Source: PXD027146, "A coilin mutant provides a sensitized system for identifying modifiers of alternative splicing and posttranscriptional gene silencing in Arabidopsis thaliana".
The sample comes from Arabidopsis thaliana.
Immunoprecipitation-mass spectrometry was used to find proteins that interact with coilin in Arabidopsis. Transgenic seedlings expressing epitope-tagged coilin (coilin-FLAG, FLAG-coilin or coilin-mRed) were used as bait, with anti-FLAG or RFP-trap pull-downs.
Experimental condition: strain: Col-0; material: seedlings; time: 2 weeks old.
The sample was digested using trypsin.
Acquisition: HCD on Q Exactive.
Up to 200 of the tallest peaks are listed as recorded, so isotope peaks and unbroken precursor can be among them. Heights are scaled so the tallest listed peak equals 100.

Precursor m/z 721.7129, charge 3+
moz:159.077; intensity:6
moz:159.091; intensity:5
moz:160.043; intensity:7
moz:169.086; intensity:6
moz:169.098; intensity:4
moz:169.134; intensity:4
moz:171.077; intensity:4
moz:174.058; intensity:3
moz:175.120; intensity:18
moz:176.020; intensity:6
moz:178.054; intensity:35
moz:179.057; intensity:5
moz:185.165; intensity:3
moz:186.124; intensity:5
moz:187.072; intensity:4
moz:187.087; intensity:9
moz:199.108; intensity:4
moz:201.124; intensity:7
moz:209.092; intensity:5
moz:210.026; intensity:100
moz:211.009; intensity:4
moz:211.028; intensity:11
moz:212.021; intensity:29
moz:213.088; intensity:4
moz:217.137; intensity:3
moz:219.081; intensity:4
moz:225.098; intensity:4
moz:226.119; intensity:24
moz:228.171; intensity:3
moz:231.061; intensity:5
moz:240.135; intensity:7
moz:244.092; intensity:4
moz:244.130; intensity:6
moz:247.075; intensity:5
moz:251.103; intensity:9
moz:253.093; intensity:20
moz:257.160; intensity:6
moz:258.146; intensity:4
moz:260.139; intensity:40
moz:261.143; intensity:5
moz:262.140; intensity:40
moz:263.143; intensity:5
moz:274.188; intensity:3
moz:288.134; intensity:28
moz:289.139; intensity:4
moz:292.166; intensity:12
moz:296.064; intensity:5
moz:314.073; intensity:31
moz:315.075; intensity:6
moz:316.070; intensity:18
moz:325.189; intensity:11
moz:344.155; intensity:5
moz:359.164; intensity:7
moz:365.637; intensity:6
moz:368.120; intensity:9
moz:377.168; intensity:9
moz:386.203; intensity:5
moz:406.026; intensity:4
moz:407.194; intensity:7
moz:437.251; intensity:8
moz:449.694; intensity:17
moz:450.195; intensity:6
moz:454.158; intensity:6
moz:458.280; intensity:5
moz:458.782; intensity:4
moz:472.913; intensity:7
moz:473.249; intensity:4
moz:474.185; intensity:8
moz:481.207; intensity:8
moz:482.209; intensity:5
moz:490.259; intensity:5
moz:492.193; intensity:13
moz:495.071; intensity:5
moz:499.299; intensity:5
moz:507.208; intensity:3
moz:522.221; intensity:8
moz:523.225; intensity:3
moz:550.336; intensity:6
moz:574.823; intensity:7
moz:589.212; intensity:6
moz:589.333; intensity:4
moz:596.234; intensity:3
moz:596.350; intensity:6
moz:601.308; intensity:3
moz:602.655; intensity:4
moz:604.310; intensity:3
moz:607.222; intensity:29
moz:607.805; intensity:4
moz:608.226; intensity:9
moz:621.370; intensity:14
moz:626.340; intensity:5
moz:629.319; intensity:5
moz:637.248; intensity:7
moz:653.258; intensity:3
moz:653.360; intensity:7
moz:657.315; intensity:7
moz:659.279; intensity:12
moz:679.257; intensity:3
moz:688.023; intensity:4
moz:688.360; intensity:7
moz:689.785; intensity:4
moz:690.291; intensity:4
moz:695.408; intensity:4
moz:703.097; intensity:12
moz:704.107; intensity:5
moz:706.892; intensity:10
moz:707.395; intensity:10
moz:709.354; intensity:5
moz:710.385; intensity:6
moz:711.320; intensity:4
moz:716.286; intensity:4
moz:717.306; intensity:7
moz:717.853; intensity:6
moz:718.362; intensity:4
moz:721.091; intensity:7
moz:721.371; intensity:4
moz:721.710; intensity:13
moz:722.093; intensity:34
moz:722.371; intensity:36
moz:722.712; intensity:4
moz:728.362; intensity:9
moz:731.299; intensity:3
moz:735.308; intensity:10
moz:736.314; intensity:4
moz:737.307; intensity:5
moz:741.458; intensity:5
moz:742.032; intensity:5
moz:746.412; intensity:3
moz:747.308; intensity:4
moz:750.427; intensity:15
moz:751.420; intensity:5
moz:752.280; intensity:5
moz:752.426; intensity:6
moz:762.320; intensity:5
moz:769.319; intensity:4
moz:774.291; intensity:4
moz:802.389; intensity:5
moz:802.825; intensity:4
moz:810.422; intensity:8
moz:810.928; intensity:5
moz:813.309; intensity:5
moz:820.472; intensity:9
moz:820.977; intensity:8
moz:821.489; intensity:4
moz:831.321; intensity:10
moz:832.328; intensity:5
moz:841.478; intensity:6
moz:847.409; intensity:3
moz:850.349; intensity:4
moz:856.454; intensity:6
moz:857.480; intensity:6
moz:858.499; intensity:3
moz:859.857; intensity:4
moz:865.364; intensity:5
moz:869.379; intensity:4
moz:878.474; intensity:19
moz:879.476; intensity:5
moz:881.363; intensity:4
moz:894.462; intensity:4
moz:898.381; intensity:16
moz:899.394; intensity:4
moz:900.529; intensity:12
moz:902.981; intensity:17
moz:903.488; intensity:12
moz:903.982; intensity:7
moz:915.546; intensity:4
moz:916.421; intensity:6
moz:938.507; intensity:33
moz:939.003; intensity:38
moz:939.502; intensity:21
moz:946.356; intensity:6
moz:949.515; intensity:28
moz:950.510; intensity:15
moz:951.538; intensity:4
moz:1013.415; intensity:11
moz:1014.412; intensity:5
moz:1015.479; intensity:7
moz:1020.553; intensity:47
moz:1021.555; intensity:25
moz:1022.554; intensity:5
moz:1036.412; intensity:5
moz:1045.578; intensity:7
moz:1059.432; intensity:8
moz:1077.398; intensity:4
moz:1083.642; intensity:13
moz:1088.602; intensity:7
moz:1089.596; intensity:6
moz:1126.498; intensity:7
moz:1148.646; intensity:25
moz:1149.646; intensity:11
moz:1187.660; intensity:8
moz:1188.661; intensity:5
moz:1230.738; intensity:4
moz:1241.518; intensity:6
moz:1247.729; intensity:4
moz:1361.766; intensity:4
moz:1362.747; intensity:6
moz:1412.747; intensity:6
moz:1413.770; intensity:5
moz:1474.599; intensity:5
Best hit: TWAGKEENVKAAQEALYVR
Estimated probability: 99%
Modified residues: none; Molecular formula: C96H151N27O30; Precursor error: +2.2 ppm; Backbone bonds with an ion: 15 of 18; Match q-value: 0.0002; Observed mass: 2162.117 Da; Stretches of unproven order: T1-W2, G4-K5
Peak identities: 159.091 [imm(W)], 175.120 [y1], 257.160 [y2-NH3], 260.139 [a2], 261.143 [a2 isotope], 274.188 [y2], 288.134 [b2], 289.139 [b2 isotope], 359.164 [b3], 386.203 [internal AGKE], 437.251 [y3], 550.336 [y4], 574.823 [y10++], 607.805 [b11++], 621.370 [y5], 721.710 [precursor+++], 750.427 [y6], 802.389 [b7], 810.422 [y14++], 810.928 [y14++ isotope], 878.474 [y7], 879.476 [y7 isotope], 894.462 [y16-NH3++], 902.981 [y16++], 903.488 [y16++ isotope], 903.982 [y16++ 2nd isotope], 916.421 [b8], 938.507 [y17++], 939.003 [y17++ isotope], 939.502 [y17++ 2nd isotope], 949.515 [y8], 950.510 [y8 isotope], 1015.479 [b9], 1020.553 [y9], 1021.555 [y9 isotope], 1022.554 [y9 2nd isotope], 1148.646 [y10], 1149.646 [y10 isotope], 1247.729 [y11], 1361.766 [y12]